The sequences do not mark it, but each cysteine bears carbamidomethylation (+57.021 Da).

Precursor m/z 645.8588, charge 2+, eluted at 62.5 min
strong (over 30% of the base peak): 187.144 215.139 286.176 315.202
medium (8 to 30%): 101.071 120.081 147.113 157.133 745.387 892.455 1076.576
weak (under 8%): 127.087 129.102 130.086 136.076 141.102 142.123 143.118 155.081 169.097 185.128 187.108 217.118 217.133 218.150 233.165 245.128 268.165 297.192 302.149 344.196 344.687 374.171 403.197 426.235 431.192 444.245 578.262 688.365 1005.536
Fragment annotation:
y1 +K	147.113
y2 +A	218.150
y3 +P	315.202
y4 +E	444.245
y6 +PF	688.365
y6^2	344.687
y7 +G	745.387
y8 +F	892.455
y9 +L	1005.536
y10 +A	1076.576
b2 +TI	215.139
b3 +A	286.176
y1-H2O	129.102
y1-NH3	130.086
y3-H2O	297.192
y4-H2O	426.235
b3-H2O	268.165
a2	187.144
int. GP-CO	127.087
int. PA-CO	141.102
int. GP	155.081
int. IA-CO	157.133
int. PA	169.097
int. IA	185.128
int. PF-CO	217.133
int. PF	245.128
int. FGP	302.149
int. PFE	374.171
int. GPFE	431.192
imm. F	120.081
Best hit: TIALFGPFEPAK
Estimated confidence: 99%
PTMs: none
Calculated monoisotopic mass: 1289.7020 Da
Error: +0.8 ppm
Matched intensity: 90%
Cleavages seen: 9 of 11
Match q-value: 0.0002
Neutral mass: 1289.703 Da

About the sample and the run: Species of origin: Synechococcus elongatus PCC 7942 = FACHB-805. The sample: strain: PCC 7942; material: isolated thylakoid membranes; genotype: wild type; medium: BG11; treatment: growth light (40 µmol photons m-2 s-1); time: 14 days. Proteolytic enzyme: trypsin. MS instrument: Q Exactive.